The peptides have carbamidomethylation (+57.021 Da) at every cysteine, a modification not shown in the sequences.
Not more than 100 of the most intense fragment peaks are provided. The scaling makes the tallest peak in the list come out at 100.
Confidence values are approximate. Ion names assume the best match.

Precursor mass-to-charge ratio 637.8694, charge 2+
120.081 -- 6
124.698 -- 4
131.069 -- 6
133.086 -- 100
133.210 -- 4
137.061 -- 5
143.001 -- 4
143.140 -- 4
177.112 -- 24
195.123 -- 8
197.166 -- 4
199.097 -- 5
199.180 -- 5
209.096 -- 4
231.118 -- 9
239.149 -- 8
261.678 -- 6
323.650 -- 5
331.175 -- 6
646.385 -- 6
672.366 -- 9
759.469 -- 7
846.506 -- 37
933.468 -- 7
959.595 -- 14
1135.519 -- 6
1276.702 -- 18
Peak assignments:
646.39 y6
759.47 y7
846.51 y8
959.60 y9
Putative peptide: DTVLSLISTGIR
Reliability: 0.90
Chemical formula: C55H99N15O19 | Calculated monoisotopic mass: 1273.7242 Da | Precursor mass error: +0.1 ppm | Explained intensity: 20% | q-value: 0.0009 | Observed mass: 1273.724 Da | Stretches of unproven order: D1-V3, I7-R12

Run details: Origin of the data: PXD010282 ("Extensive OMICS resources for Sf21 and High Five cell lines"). Species listed for the study: Spodoptera frugiperda and Trichoplusia ni. Sample details: strain: High Five; material: cells; extract: tryptic peptides, high pH reversed-phase prefractionated; method: MaxQuant Andromeda peak list, HCD FTMS. Digestion enzyme: trypsin. These are deconvoluted peaks, so an ion of higher charge, the precursor included, can appear at its 1+ m/z.